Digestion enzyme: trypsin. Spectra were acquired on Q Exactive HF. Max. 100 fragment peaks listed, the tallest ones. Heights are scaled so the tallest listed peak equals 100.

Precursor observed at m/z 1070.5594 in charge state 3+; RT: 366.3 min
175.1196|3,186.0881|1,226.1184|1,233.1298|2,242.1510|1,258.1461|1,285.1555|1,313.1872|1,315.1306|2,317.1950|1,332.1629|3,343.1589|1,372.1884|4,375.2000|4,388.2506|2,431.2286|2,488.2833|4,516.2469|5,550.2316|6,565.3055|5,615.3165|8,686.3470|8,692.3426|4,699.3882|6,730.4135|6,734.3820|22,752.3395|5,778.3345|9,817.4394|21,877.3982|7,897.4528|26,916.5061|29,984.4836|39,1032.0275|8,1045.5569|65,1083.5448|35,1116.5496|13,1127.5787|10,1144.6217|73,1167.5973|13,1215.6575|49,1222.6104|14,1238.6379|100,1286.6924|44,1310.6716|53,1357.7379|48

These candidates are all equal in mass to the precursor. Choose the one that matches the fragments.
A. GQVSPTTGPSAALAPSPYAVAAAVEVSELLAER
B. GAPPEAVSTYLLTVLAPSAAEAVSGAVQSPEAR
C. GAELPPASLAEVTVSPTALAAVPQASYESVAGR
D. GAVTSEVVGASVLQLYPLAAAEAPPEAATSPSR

A, i.e. GQVSPTTGPSAALAPSPYAVAAAVEVSELLAER. b and y ions matched in the spectrum: 16 for A, 4 for B, 2 for C and 2 for D.

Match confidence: 99%
Ion assignments: {"y(1)": 175.12, "y(3)": 375.20, "y(4)": 488.28, "y(6)": 730.41, "y(7)": 817.44, "y(8)": 916.51, "y(9)": 1045.56, "y(10)": 1144.62, "y(11)": 1215.66, "y(12)": 1286.69, "y(13)": 1357.74, "b(2)": 186.09, "b(3)": 285.16, "b(4)": 372.19, "b(13)": 1167.60, "b(14)": 1238.64, "y(10)-NH3": 1127.58, "AVA internal": 242.15, "AVAA internal": 313.19, "PYA internal": 332.16, "TGPS internal": 343.16, "PYAV internal": 431.23, "PSPYA internal": 516.25, "PSPYAV internal": 615.32}